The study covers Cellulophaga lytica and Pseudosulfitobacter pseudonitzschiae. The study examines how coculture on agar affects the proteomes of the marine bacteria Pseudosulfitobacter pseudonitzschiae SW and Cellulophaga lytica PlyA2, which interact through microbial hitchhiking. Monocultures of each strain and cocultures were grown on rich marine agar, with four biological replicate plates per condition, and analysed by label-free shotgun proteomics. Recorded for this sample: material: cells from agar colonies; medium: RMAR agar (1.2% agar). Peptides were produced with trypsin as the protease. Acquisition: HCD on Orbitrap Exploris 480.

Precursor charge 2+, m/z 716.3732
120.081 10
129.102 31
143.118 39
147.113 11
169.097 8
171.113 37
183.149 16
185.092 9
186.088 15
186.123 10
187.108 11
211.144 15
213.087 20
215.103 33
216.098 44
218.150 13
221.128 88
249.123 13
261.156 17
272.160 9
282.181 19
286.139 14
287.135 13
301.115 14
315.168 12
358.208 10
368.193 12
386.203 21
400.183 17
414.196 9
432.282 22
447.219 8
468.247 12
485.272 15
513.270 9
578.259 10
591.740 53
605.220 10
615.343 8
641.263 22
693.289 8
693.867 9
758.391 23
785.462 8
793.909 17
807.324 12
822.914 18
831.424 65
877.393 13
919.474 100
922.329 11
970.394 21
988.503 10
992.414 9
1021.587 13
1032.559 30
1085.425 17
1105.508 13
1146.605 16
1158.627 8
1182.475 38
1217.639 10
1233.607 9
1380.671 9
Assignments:
  129.10 y1-H2O
  147.11 y1
  187.11 a2
  215.10 b2
  218.15 y2
  272.16 internal AVT
  286.14 b3
  301.12 internal DAN
  315.17 internal NLS
  386.20 internal ANLS
  400.18 b4
  414.20 internal DANL
  432.28 y4
  485.27 a5
  513.27 b5
  919.47 y9
  1032.56 y10
  1146.61 y11
  1217.64 y12
Rank 1: VDANLSDDAVTIAK (confidence 0.99)
Modifications: none
Molecular formula: C60H102N16O24
Precursor mass error: +4.6 ppm
Backbone bonds with an ion: 7 of 13
Protein match: Transaldolase (Celly_2666, F0R9Y8)
Precursor neutral mass: 1430.732 Da
Looks chimeric with: TFPDYNDMADNK, charge 2, m/z 715.80; its peaks: b2 249.12, y2 261.16, y4 447.22, y5 578.26, y6 693.29, y8 970.39, y9 1085.43, y10 1182.48